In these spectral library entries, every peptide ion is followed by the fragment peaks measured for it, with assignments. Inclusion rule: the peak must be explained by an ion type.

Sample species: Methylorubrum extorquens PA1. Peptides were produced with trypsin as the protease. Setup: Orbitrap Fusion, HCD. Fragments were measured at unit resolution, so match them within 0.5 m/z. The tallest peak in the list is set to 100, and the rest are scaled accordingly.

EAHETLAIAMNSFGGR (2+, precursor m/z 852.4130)
110.3 11 immonium H
320.2 20 b3-H2O
338.2 27 b3
534.5 15 b10^2
568.4 16 b5
619.4 10 y6-H2O or y12^2
637.5 15 y6
663.4 35 b6-H2O
681.4 37 b6
734.5 49 b7-H2O
751.5 10 y7-NH3
752.5 84 b7 or y14^2
768.4 34 y7
839.5 71 y8
840.5 29 y8 13C
847.5 19 b8-H2O
952.6 93 y9
953.7 26 y9 13C
1023.5 92 y10
1024.4 24 y10 13C
1136.7 26 y11
1137.6 24 y11 13C
1219.7 10 y12-H2O
1237.8 100 y12
1238.6 18 y12 13C
1366.8 29 y13
Conf.: 0.99

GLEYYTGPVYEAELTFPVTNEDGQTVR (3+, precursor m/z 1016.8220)
120.2 53 immonium F
143.1 16 a2
171.1 29 b2
175.1 13 y1
300.0 39 b3
463.2 22 b4
560.4 34 y5
598.3 18 a5
608.4 100 y11^2
626.3 9 b5
675.5 18 y6
682.0 60 y12^2
727.4 14 b6
784.5 8 b7 or b14-H2O^2
918.4 19 y8
1019.5 42 y9
1118.6 13 y10
1215.6 69 y11
1216.7 36 y11 13C
Conf.: 0.99